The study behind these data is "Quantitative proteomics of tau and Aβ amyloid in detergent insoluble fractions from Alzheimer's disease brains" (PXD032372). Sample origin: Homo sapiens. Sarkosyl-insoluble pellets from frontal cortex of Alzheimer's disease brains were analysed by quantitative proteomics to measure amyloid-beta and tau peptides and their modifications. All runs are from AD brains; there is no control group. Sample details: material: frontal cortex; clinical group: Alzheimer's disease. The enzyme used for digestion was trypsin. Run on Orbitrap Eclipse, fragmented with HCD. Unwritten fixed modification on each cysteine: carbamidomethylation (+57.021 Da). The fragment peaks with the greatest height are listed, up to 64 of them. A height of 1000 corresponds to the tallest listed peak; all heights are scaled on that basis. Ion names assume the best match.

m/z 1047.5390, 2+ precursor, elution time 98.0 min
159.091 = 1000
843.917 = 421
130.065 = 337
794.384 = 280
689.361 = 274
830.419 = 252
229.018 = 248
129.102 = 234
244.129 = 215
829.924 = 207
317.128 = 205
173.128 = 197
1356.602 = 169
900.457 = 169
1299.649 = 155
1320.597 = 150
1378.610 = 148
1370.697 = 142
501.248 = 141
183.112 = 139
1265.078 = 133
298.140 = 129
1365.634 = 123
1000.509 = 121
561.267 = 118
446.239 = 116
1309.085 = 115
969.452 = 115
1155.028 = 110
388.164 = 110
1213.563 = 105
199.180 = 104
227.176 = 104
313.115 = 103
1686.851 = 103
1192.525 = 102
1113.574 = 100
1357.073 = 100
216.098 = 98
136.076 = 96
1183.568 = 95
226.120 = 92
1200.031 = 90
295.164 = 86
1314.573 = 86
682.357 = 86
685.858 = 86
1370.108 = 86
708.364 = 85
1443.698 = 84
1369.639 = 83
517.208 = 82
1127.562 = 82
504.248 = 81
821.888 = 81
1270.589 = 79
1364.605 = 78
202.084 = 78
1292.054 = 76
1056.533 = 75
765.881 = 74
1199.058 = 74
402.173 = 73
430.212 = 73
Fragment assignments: 159.09 (Imm-W), 843.92 (b15^2+), 794.38 (b14^2+), 689.36 (b6), 244.13 (b2), 317.13 (int(CGV)), 900.46 (b16^2+), 1370.70 (b12), 1000.51 (b9), 561.27 (b5), 446.24 (int(PYGK)), 388.16 (int(ACGV)), 136.08 (Imm-Y), 226.12 (b2-H2O), 295.16 (y2), 682.36 (int(PVDIWA)), 685.86 (b12^2+), 504.25 (b4), 765.88 (b13^2+), 430.21 (int(CGVI))
Best candidate: KDPYGKPVDIWACGVILY - 50% or KDPYGKPVDLWACGVILY - 50%
Mass alone cannot separate the I and L versions.